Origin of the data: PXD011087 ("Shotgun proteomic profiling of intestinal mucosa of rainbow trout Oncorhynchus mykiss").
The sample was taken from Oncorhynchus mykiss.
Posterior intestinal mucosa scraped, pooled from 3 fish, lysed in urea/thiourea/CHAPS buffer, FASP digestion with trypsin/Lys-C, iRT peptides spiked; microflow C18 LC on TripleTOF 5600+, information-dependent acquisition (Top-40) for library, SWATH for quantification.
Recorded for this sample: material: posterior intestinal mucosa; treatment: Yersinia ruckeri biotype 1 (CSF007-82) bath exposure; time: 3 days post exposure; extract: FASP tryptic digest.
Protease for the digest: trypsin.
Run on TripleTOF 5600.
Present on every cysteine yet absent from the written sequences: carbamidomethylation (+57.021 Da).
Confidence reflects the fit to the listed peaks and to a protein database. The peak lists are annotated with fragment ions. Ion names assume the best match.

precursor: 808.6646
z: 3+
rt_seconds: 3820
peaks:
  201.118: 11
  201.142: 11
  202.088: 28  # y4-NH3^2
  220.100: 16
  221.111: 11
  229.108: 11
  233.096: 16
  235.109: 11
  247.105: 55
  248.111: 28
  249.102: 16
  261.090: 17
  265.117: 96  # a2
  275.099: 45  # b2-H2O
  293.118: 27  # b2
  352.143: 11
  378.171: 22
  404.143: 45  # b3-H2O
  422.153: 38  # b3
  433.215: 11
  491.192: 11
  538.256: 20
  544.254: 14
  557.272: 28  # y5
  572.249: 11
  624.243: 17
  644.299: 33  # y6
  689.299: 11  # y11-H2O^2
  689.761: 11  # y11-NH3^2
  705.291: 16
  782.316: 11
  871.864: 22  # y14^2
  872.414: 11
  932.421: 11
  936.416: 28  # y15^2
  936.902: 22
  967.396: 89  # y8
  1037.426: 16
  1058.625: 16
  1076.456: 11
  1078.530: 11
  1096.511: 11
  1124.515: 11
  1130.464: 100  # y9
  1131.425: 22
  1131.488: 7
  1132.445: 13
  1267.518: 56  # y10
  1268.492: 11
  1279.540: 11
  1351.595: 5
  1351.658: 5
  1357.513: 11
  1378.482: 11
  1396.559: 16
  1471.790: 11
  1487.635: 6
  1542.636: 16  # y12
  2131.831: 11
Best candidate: EYEMESLFQHYCYSHGGMR (0.99)
Chemical formula: C105H146N28O33S3
Theoretical neutral mass: 2422.9769 Da
Precursor mass error: -2.0 ppm
Intensity explained: 52%
Cleavages seen: 10 of 18
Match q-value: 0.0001
Neutral mass: 2422.972 Da
Order taken from the database: E1-Y2, S6-L7, F8-Q9, C12-Y13, H15-R19